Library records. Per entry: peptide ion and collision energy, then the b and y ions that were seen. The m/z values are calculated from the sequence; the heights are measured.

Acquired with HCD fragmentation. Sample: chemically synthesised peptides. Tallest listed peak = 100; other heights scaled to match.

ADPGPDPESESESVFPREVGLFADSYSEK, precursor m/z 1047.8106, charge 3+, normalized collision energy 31
Mz 147.1128 Int 38 <y1>
Mz 187.0713 Int 12 <b2>
Mz 276.1554 Int 18 <y2>
Mz 341.1456 Int 15 <b4>
Mz 363.1874 Int 55 <y3>
Mz 526.2507 Int 20 <y4>
Mz 613.2828 Int 100 <y5>
Mz 728.3098 Int 20 <y6>
Mz 872.9307 Int 25 <y15++>
Mz 965.9809 Int 27 <y17++>
Mz 1030.5022 Int 20 <y18++>
Mz 1074.0182 Int 25 <y19++>
Mz 1116.5208 Int 18 <y10>
Mz 1138.5396 Int 12 <y20++>
Mz 1172.0424 Int 12 <b22++>
Mz 1182.0555 Int 35 <y21++>
Mz 1207.5609 Int 10 <b23++>
Mz 1215.5892 Int 10 <y11>
Mz 1246.5768 Int 12 <y22++>
Mz 1295.1031 Int 95 <y23++>
Mz 1344.6318 Int 12 <y12>
Mz 1597.7856 Int 12 <y14>

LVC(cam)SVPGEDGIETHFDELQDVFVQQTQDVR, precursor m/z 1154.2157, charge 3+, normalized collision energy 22
Mz 175.1190 Int 4 <y1>
Mz 213.1598 Int 4 <b2>
Mz 274.1874 Int 4 <y2>
Mz 373.1904 Int 10 <b3>
Mz 460.2224 Int 10 <b4>
Mz 517.2729 Int 1 <y4>
Mz 559.2908 Int 25 <b5>
Mz 618.3206 Int 3 <y5>
Mz 746.3792 Int 4 <y6>
Mz 874.4377 Int 9 <y7>
Mz 973.5061 Int 6 <y8>
Mz 1063.9886 Int 1 <b19++>
Mz 1120.5746 Int 9 <y9>
Mz 1167.5535 Int 1 <y19++>
Mz 1171.0363 Int 4 <b21++>
Mz 1219.6429 Int 1 <y10>
Mz 1244.5704 Int 3 <b22++>
Mz 1252.6062 Int 3 <y21++>
Mz 1294.1047 Int 1 <b23++>
Mz 1310.1198 Int 1 <y22++>
Mz 1334.6699 Int 1 <y11>
Mz 1451.6781 Int 100 <y25++>
Mz 1501.2123 Int 3 <y26++>
Mz 1544.7284 Int 6 <y27++>
Mz 1624.7437 Int 4 <y28++>

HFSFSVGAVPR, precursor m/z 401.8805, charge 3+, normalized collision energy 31
Mz 175.1190 Int 12 <y1>
Mz 186.1237 Int 3 <y3++>
Mz 272.1717 Int 33 <y2>
Mz 285.1346 Int 31 <b2>
Mz 371.2401 Int 15 <y3>
Mz 372.1666 Int 9 <b3>
Mz 442.2773 Int 15 <y4>
Mz 499.2987 Int 100 <y5>
Mz 519.2350 Int 8 <b4>
Mz 598.3671 Int 7 <y6>
Mz 606.2671 Int 18 <b5>
Mz 762.3569 Int 2 <b7>

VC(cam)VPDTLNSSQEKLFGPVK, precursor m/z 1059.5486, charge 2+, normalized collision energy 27
Mz 260.1064 Int 30 <b2>
Mz 359.1747 Int 13 <b3>
Mz 400.2554 Int 6 <y4>
Mz 547.3239 Int 6 <y5>
Mz 774.4250 Int 11 <y14++>
Mz 880.4649 Int 100 <y16++>
Mz 929.9991 Int 26 <y17++>
Mz 1010.0144 Int 4 <y18++>
Mz 1219.6681 Int 6 <y11>
Mz 1333.7111 Int 15 <y12>
Mz 1446.7952 Int 6 <y13>
Mz 1718.8418 Int 4 <b15>
Mz 1759.9225 Int 30 <y16>

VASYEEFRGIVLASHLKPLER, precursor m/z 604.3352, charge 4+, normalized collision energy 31
Mz 171.1128 Int 17 <b2>
Mz 175.1190 Int 7 <y1>
Mz 258.1448 Int 4 <b3>
Mz 446.7718 Int 6 <y7++>
Mz 490.2878 Int 4 <y8++>
Mz 514.2984 Int 13 <y4>
Mz 525.8063 Int 2 <y9++>
Mz 579.3492 Int 6 <y15+++>
Mz 582.3484 Int 4 <y10++>
Mz 622.3634 Int 7 <y16+++>
Mz 642.3933 Int 13 <y5>
Mz 665.3776 Int 15 <y17+++>
Mz 719.7320 Int 13 <y18+++>
Mz 748.7427 Int 100 <y19+++>
Mz 755.4774 Int 11 <y6>
Mz 772.4218 Int 54 <y20+++>
Mz 892.5363 Int 4 <y7>
Mz 979.5684 Int 2 <y8>

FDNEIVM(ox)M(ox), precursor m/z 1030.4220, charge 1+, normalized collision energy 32
Mz 166.0532 Int 15 <y1>
Mz 263.1026 Int 7 <b2>
Mz 313.0887 Int 100 <y2>
Mz 377.1456 Int 20 <b3>
Mz 412.1570 Int 42 <y3>
Mz 506.1881 Int 61 <b4>
Mz 525.2411 Int 6 <y4>
Mz 619.2722 Int 16 <b5>
Mz 718.3406 Int 6 <b6>

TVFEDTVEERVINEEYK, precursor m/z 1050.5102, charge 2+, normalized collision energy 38
Mz 147.1128 Int 52 <y1>
Mz 201.1234 Int 100 <b2>
Mz 310.1761 Int 80 <y2>
Mz 348.1918 Int 17 <b3>
Mz 439.2187 Int 10 <y3>
Mz 568.2613 Int 9 <y4>
Mz 592.2613 Int 8 <b5>
Mz 682.3043 Int 19 <y5>
Mz 693.3090 Int 3 <b6>
Mz 754.8832 Int 2 <y12++>
Mz 795.3883 Int 7 <y6>
Mz 812.3967 Int 8 <y13++>
Mz 894.4567 Int 3 <y7>
Mz 950.4521 Int 7 <y15++>
Mz 1050.5579 Int 25 <y8>
Mz 1179.6005 Int 19 <y9>
Mz 1206.5637 Int 9 <b10>
Mz 1305.6321 Int 3 <b11>
Mz 1308.6431 Int 22 <y10>
Mz 1407.7114 Int 12 <y11>
Mz 1418.7162 Int 2 <b12>
Mz 1508.7592 Int 16 <y12>

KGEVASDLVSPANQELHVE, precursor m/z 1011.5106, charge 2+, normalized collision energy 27
Mz 247.1288 Int 3 <y2>
Mz 315.1663 Int 17 <b3>
Mz 384.1878 Int 90 <y3>
Mz 414.2347 Int 33 <b4>
Mz 485.2718 Int 33 <b5>
Mz 497.2718 Int 27 <y4>
Mz 572.3038 Int 17 <b6>
Mz 687.3308 Int 40 <b7>
Mz 698.8570 Int 3 <b14++>
Mz 754.3730 Int 10 <y6>
Mz 763.3783 Int 13 <b15++>
Mz 800.4149 Int 37 <b8>
Mz 868.4159 Int 7 <y7>
Mz 888.4498 Int 100 <b17++>
Mz 899.4833 Int 83 <b9>
Mz 937.9839 Int 77 <b18++>
Mz 939.4531 Int 3 <y8>
Mz 947.4631 Int 7 <y18++>
Mz 986.5153 Int 50 <b10>
Mz 1036.5059 Int 60 <y9>
Mz 1123.5378 Int 63 <y10>
Mz 1154.6052 Int 10 <b12>
Mz 1222.6062 Int 17 <y11>
Mz 1268.6481 Int 3 <b13>
Mz 1335.6903 Int 7 <y12>

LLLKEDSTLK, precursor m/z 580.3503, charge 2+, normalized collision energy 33
Mz 147.1128 Int 31 <y1>
Mz 227.1754 Int 82 <b2>
Mz 260.1969 Int 13 <y2>
Mz 340.2595 Int 5 <b3>
Mz 361.2445 Int 3 <y3>
Mz 410.7242 Int 27 <y7++>
Mz 448.2766 Int 25 <y4>
Mz 467.2662 Int 60 <y8++>
Mz 468.3544 Int 2 <b4>
Mz 523.8082 Int 43 <y9++>
Mz 563.3035 Int 16 <y5>
Mz 597.3970 Int 4 <b5>
Mz 692.3461 Int 65 <y6>
Mz 712.4240 Int 9 <b6>
Mz 799.4560 Int 3 <b7>
Mz 820.4411 Int 76 <y7>
Mz 900.5037 Int 12 <b8>
Mz 933.5251 Int 100 <y8>
Mz 1013.5878 Int 4 <b9>
Mz 1046.6093 Int 9 <y9>